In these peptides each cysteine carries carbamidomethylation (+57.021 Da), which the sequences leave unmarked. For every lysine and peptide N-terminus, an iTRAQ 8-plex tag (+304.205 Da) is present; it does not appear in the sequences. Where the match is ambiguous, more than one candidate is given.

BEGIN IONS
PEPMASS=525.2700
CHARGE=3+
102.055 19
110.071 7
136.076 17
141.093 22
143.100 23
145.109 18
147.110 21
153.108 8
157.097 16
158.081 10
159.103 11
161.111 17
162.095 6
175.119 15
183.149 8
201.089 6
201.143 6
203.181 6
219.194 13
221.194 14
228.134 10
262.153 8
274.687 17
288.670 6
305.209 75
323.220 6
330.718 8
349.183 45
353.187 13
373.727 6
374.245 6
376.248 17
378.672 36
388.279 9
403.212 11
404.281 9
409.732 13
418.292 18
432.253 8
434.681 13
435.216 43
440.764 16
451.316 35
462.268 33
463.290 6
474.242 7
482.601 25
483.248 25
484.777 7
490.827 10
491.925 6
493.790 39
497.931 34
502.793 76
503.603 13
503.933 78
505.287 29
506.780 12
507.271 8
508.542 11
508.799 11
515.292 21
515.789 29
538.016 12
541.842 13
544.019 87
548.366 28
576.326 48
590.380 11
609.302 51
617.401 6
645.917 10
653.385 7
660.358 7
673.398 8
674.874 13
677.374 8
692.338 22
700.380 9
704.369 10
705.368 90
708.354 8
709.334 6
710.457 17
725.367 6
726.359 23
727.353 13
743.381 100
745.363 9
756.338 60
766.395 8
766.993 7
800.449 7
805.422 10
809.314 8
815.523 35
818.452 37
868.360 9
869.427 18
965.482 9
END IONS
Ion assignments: y1 at 175.119 | y2 at 262.153 | y3 at 349.183 | y4 at 462.268 | y5 at 609.302 | y6 at 756.338 | y6²⁺ at 378.672 | y7 at 869.427 | y7²⁺ at 435.216 | b1 at 376.248 | b2 at 505.287 | b3 at 576.326 | b4 at 705.368 | b5 at 818.452 | b6 at 965.482 | y6-CH4SO at 692.338 | y7-CH4SO at 805.422 | y7-CH4SO²⁺ at 403.212 | b5-H2O at 800.449 | a4 at 677.374 | prec-CH4SO³⁺ at 503.933 | imm. E at 102.055
Plausible peptides:
  AEAELM(ox)M(ox)LSSR, probability 0.99
Modified residues: oxidation on M6 and oxidation on M7 | Formula: C57[13C]7H112N17[15N]O23S2 | Calculated monoisotopic mass: 1572.7794 Da | Share of listed intensity explained: 35% | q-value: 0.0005 | Protein's organism: Phaeodactylum tricornutum | Observed mass: 1572.788 Da | Residues whose order the peaks leave open: none

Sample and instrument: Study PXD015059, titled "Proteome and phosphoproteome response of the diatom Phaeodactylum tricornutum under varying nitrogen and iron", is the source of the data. Sample: Phaeodactylum tricornutum. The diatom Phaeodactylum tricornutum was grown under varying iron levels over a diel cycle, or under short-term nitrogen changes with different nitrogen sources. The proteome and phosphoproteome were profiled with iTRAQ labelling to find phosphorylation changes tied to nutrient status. Conditions of this sample: material: cells. The proteins were cleaved with trypsin. Instrument | LTQ Orbitrap Velos.